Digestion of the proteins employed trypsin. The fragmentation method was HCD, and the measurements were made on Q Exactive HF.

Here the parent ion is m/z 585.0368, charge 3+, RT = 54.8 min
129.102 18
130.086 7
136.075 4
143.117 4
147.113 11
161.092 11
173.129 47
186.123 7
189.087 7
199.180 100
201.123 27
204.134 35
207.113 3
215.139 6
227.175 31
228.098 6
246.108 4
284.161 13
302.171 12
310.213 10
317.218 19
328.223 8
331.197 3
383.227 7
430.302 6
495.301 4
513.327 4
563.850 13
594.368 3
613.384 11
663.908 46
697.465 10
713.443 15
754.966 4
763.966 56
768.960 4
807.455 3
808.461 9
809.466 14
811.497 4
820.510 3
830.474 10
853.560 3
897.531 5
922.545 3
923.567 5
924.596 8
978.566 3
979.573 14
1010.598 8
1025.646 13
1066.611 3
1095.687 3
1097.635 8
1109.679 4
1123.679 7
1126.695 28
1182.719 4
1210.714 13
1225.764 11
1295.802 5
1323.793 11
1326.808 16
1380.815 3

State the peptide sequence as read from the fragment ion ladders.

The precursor m/z of 585.0368 at charge 3+ translates to a neutral mass of 1752.089 Da.

From a start of water plus a proton (19.018), the y ions read from the C-terminal end:
y1 147.113: +128.095 = K
y2 204.134: +57.021 = G
y3 317.218: +113.084 = L/I
y4 430.302: +113.084 = L/I
y ion 697.465: +267.163 = a gap of unknown composition
y ion 853.560: +156.095 = R
y ion 924.596: +71.036 = A
y ion 1025.646: +101.050 = T
y ion 1126.695: +101.049 = T
y ion 1225.764: +99.069 = V
y ion 1326.808: +101.044 = T
From the last y ion to the whole peptide (MH+): 426.29 = a gap of unknown composition

b ladder (N-terminus first), start = proton (1.007):
b2 227.175: +226.168 = perhaps L/I + L/I
b3 328.223: +101.048 = T
b ion 1210.714: +882.491 = a gap of unknown composition
b ion 1323.793: +113.079 = L/I

b 328.223 plus y 1326.808 differs from the neutral mass plus two protons by 99.07 = V
b 1210.714 plus y 697.465 differs from the neutral mass plus two protons by 154.08 = possibly G + P (order not shown)

Together the steps give <gap 226.168>TVTVTTAR<gap 154.08>LLLGK, with each open stretch written as its mass. I and L are not distinguished.

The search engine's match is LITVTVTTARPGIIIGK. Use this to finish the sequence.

Gap 226.168 -> LI (226.168)
Gap 154.08 -> PG (154.074)
Calculated mass 1752.087 Da; observed 1752.089 Da.

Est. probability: 0.99
Marked peaks:
y1-H2O 129.102
y1-NH3 130.086
y1 147.113
TV-CO internal 173.129
y2-H2O 186.123
a2 199.180
TV internal 201.123
y2 204.134
IT internal 215.139
b2 227.175
TVT-H2O internal 284.161
TVT internal 302.171
b3-H2O 310.213
y3 317.218
b3 328.223
y4 430.302
y10 2+ 513.327
y11 2+ 563.850
y12 2+ 613.384
y13 2+ 663.908
y7 697.465
y14 2+ 713.443
y15-H2O 2+ 754.966
y15 2+ 763.966
b8-H2O 811.497
y16 2+ 820.510
y8 853.560
y9 924.596
y10 1025.646
y11 1126.695
a12 1182.719
b12 1210.714
y12 1225.764
a13 1295.802
b13 1323.793
y13 1326.808